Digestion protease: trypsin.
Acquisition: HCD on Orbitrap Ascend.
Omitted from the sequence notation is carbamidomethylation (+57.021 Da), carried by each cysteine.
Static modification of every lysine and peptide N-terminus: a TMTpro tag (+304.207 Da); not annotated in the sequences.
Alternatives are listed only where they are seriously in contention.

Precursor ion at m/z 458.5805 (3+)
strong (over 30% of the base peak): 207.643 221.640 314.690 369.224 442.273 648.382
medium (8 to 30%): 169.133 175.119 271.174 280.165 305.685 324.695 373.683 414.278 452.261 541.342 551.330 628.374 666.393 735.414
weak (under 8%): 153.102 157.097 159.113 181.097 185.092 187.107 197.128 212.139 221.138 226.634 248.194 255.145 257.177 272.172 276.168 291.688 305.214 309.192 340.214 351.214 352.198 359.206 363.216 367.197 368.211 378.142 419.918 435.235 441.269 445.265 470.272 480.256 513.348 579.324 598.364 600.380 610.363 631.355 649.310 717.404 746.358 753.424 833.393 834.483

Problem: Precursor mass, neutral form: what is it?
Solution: From (m/z − 1.00728) × 3 we get 1372.720 Da.

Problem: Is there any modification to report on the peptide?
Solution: Yes, it carries phosphorylation on T6.

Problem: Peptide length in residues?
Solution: Number of residues: 9.

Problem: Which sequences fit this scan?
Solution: HVSPVT[Phospho]PPR (confidence 99%)

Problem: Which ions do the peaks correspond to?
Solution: int SP-CO 157.097, int VS-CO 159.113, int PV-CO 169.133, y1 175.119, int SP 185.092, int VS 187.107, int PV 197.128, b1++ 221.640, y4-H3PO4++ 226.634, y2-NH3 255.145, b2++ 271.174, y2 272.172, y5-H3PO4++ 276.168, intact tag 305.214, b3-H2O++ 305.685, b3++ 314.690, y6-H3PO4++ 324.695, y3-H2O 351.214, y3-NH3 352.198, b4++ 363.216, y7-H3PO4++ 368.211, y3 369.224, y6++ 373.683, int PVT[Phospho] 378.142, a1 414.278, b1 442.273, y4-H3PO4 452.261, a2 513.348, b2 541.342, y5-H3PO4 551.330, a3 600.380, b3-H2O 610.363, b3 628.374, y6-H3PO4 648.382, y5 649.310, y7-H3PO4 735.414, y6 746.358, y7 833.393, y8-H3PO4 834.483